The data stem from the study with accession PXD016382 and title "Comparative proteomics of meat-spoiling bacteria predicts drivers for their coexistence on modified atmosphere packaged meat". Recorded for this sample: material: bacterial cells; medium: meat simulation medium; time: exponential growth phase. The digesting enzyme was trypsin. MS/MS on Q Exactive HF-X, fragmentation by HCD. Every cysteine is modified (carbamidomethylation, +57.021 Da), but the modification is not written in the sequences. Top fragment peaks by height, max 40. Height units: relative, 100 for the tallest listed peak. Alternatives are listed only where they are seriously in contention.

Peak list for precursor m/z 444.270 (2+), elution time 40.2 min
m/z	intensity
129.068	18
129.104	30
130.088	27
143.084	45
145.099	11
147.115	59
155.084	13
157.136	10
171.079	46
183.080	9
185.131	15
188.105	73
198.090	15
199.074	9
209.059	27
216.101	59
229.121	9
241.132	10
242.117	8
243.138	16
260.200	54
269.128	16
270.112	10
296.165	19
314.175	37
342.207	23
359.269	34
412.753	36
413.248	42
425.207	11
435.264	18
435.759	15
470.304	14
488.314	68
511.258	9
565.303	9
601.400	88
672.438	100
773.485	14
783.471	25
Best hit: NTAIEVLK (prob. 0.99)
Chemical formula: C39H70N10O13
Calculated monoisotopic mass: 886.5124 Da
Matched intensity: 77%
Bonds covered: 7 of 7
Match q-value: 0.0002
Protein match: Small ribosomal subunit protein uS13 (rpsM, A0A2R7ZU74)
Position in protein: 28-35
Taxon: Carnobacterium divergens
Measured neutral mass: 886.525 Da
Ion assignments:
y1-H2O	129.104
y1-NH3	130.088
y1	147.115
internal AI-CO	157.136
internal AI	185.131
a2	188.105
b2-H2O	198.090
b2-NH3	199.074
b2	216.101
internal EV	229.121
internal IE	243.138
y2	260.200
b3-H2O	269.128
b3-NH3	270.112
internal AIE-H2O	296.165
internal AIE	314.175
internal IEV	342.207
y3	359.269
internal AIEV	413.248
precursor-H2O 2+	435.264
precursor-NH3 2+	435.759
y4-H2O	470.304
y4	488.314
b5-H2O	511.258
y5	601.400
y6	672.438
y7	773.485